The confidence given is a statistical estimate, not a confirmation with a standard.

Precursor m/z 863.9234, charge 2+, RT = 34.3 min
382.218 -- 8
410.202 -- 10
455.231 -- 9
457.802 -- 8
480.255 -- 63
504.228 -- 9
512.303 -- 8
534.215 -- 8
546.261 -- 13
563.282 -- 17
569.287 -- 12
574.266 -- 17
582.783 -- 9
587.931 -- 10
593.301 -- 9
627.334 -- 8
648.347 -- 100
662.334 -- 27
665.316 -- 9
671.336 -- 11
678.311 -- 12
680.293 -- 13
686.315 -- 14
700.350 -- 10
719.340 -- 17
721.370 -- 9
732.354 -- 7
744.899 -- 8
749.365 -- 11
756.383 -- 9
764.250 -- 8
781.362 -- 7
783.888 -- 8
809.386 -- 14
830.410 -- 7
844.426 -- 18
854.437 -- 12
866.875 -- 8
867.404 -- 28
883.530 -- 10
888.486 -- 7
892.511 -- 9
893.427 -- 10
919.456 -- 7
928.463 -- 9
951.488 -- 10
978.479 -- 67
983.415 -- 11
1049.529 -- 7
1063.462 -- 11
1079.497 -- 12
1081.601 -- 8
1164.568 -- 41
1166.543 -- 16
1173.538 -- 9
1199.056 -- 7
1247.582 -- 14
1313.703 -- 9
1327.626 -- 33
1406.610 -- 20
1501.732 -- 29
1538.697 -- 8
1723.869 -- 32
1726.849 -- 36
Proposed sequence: SIAQYWLGC(+57.02)PAPGH(+57.02)L
Estimated confidence: very weak, 35%
Precursor neutral mass: 1725.832 Da
Peak labels: 648.347 = y6, 978.479 = y9, 480.255 = y4, 1164.568 = y10, 1327.626 = y11, 844.426 = b7-18, 563.282 = b5, 1247.582 = b11, 546.261 = b5-17, 1079.497 = b9, 749.365 = b6, 721.370 = a6, 582.783 = y10^2+, 919.456 = b8

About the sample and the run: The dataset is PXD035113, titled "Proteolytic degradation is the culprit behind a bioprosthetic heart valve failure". Sample species: Homo sapiens. The protein sample was treated with trypsin for digestion. Instrument used: maXis.